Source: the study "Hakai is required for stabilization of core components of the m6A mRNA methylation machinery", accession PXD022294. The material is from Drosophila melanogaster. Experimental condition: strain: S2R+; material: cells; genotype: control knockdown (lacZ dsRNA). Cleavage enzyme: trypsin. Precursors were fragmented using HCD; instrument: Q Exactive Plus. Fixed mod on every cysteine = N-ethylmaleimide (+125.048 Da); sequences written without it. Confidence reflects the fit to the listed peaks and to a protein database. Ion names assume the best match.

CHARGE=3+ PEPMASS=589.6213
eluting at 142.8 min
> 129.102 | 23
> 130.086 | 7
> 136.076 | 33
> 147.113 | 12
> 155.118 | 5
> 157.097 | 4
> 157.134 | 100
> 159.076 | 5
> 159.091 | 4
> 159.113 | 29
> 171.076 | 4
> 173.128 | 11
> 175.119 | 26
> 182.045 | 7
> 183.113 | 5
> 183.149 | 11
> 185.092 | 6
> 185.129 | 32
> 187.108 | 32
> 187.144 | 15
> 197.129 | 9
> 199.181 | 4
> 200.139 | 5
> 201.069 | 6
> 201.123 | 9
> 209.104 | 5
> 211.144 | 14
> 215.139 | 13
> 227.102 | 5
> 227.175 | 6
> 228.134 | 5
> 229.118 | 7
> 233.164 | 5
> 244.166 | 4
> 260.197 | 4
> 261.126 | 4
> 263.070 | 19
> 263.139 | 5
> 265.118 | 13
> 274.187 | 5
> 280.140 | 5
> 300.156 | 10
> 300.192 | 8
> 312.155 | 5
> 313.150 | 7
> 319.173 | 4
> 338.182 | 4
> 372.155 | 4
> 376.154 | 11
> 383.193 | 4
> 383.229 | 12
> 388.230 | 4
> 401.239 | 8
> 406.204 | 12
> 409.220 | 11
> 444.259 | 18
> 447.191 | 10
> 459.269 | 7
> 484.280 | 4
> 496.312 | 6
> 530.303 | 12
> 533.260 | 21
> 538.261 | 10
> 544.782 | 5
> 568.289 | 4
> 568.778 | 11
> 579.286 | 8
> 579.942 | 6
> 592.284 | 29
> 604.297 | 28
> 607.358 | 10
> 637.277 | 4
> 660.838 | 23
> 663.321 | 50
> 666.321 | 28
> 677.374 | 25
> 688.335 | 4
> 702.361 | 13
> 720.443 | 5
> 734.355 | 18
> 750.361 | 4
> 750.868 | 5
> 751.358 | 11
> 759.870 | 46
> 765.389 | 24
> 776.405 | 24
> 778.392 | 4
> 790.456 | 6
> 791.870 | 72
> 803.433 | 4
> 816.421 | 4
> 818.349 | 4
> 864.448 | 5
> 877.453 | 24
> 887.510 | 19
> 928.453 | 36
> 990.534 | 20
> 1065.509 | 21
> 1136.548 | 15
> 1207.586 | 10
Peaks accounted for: [(175.119, "y1 +R"), (338.182, "y2 +Y"), (409.220, "y3 +A"), (538.261, "y4 +E"), (666.321, "y5 +Q"), (765.389, "y6 +V"), (928.453, "y7 +Y"), (1065.509, "y8 +H"), (533.260, "y8^2+"), (1136.548, "y9 +A"), (568.778, "y9^2+"), (1207.586, "y10 +A"), (604.297, "y10^2+"), (660.838, "y11^2+ +L"), (734.355, "y12^2+ +M[+15.9949]"), (791.870, "y13^2+ +D"), (185.129, "b2 +AL"), (300.156, "b3 +D"), (447.191, "b4 +M[+15.9949]"), (702.361, "y12-CH4SO^2+"), (759.870, "y13-CH4SO^2+"), (383.193, "b4-CH4SO"), (157.134, "a2"), (568.289, "precursor-CH4SO^3+"), (200.139, "int(VQ-CO)"), (201.123, "int(LD-CO)"), (209.104, "int(AH)"), (228.134, "int(VQ)"), (229.118, "int(LD)"), (261.126, "int(M[+15.9949]L)"), (263.070, "int(DM[+15.9949])"), (263.139, "int(YV)"), (280.140, "int(AAH)"), (376.154, "int(LDM[+15.9949])"), (136.076, "Y immonium")]
Leading candidate: ALDM[+15.9949]LAAHYVQEAYR
Est. probability: 0.99
Modifications: oxidation on M4
Mass error: -2.1 ppm
Share of listed intensity explained: 51%
Cleavages seen: 13 of 14
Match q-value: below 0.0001
Observed mass: 1765.842 Da
Residues whose order the peaks leave open: A1-L2